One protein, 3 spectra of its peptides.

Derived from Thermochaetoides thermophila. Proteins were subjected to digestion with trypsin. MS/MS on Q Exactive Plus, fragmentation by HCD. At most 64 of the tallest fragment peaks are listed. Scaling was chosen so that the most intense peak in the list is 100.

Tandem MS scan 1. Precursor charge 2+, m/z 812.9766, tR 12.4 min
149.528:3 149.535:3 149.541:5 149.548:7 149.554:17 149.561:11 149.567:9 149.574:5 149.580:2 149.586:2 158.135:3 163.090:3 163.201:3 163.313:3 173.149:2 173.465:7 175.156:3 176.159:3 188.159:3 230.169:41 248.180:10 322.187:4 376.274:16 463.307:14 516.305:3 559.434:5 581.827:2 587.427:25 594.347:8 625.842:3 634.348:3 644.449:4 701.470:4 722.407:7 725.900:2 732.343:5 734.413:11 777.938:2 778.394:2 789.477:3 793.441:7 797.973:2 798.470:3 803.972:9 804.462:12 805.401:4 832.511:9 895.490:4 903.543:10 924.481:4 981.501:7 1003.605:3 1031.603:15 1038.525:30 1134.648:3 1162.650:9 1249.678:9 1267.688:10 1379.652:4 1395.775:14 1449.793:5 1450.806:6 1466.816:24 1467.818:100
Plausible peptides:
1) [TMT6plex]-K[TMT6plex]GGMAQMSK[TMT6plex] 0.99
Ions assigned: 376.274 is y1+ +K[TMT6plex] | 463.307 is y2+ +S | 594.347 is y3+ +M | 722.407 is y4+ +Q | 793.441 is y5+ +A | 924.481 is y6+ +M | 981.501 is y7+ +G | 1038.525 is y8+ +G | 587.427 is b1+ +[TMT6plex]-K[TMT6plex] | 644.449 is b2+ +G | 701.470 is b3+ +G | 832.511 is b4+ +M | 903.543 is b5+ +A | 1031.603 is b6+ +Q | 516.305 is b6++ | 1162.650 is b7+ +M | 581.827 is b7++ | 1249.678 is b8+ +S | 559.434 is a1+ | 1003.605 is a6+ | 1134.648 is a7+ | 803.972 is parent-H2O++ | 804.462 is parent-NH3++ | 230.169 is whole tag

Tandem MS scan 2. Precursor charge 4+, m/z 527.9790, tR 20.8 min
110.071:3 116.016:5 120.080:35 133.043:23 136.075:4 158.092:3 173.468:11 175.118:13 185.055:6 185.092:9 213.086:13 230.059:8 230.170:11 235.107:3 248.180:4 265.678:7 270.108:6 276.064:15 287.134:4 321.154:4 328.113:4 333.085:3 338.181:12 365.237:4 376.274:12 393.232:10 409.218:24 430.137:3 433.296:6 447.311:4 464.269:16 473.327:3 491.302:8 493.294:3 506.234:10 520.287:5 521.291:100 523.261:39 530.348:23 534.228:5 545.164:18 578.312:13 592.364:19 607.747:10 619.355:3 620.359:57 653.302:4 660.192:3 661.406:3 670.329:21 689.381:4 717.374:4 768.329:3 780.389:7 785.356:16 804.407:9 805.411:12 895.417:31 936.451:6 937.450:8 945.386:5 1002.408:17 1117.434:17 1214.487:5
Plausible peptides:
1) [TMT6plex]-YAGVC[Carbamidomethyl]DPDGC[Carbamidomethyl]DFNAYR 0.99
Ions assigned: 175.118 is y1+ +R | 338.181 is y2+ +Y | 409.218 is y3+ +A | 523.261 is y4+ +N | 670.329 is y5+ +F | 785.356 is y6+ +D | 945.386 is y7+ +C[Carbamidomethyl] | 1002.408 is y8+ +G | 1117.434 is y9+ +D | 1214.487 is y10+ +P | 607.747 is y10++ | 393.232 is b1+ +[TMT6plex]-Y | 464.269 is b2+ +A | 521.291 is b3+ +G | 620.359 is b4+ +V | 780.389 is b5+ +C[Carbamidomethyl] | 895.417 is b6+ +D | 158.092 is y1-NH3+ | 321.154 is y2-NH3+ | 506.234 is y4-NH3+ | 653.302 is y5-NH3+ | 768.329 is y6-NH3+ | 365.237 is a1+ | 493.294 is a3+ | 592.364 is a4+ | 185.092 is internal DP-CO | 213.086 is internal DP | 235.107 is internal AY | 270.108 is internal PDG | 276.064 is internal C[Carbamidomethyl]D | 328.113 is internal DPD | 333.085 is internal DGC[Carbamidomethyl] | 430.137 is internal PDGC[Carbamidomethyl] | 545.164 is internal PDGC[Carbamidomethyl]D | 120.080 is Imm-F | 133.043 is Imm-C(cam) | 136.075 is Imm-Y | 230.170 is whole tag

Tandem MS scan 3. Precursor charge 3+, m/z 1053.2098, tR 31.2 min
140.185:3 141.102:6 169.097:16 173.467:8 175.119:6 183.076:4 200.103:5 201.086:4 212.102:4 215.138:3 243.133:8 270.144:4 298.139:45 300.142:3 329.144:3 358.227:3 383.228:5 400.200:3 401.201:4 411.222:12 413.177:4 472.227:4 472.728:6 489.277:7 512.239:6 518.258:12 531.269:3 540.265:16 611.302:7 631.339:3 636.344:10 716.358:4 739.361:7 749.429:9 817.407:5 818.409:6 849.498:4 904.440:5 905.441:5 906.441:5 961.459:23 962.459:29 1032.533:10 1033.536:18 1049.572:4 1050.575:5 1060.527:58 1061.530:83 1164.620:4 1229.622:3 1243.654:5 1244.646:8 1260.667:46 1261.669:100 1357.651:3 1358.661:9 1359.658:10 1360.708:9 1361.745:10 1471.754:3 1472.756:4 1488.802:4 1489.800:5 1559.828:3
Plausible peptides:
1) [TMT6plex]-GAC[Carbamidomethyl]PTTSGVPAEIEAQVPNSNVIFSNIR 0.99
Ions assigned: 175.119 is y1+ +R | 489.277 is y4+ +SNI | 636.344 is y5+ +F | 749.429 is y6+ +I | 1049.572 is y9+ +SNV | 1260.667 is y11+ +PN | 358.227 is b2+ +[TMT6plex]-GA | 518.258 is b3+ +C[Carbamidomethyl] | 716.358 is b5+ +PT | 817.407 is b6+ +T | 904.440 is b7+ +S | 961.459 is b8+ +G | 1060.527 is b9+ +V | 1357.651 is b12+ +PAE | 1032.533 is a9+ | 298.139 is internal PAE | 329.144 is internal EAQ | 411.222 is internal PAEI | 413.177 is internal PNSN | 540.265 is internal PAEIE | 611.302 is internal PAEIEA | 905.441 is b7+ M+1 | 906.441 is b7+ M+2

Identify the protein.
Glucanase (CTHT_0031000, G0S477, Chaetomium thermophilum).

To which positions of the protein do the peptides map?
YAGVCDPDGCDFNAYR (271-286), KGGMAQMSK (369-377), GACPTTSGVPAEIEAQVPNSNVIFSNIR (417-444).

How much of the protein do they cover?
The peptides include 53 of the 530 residues of the protein (10%).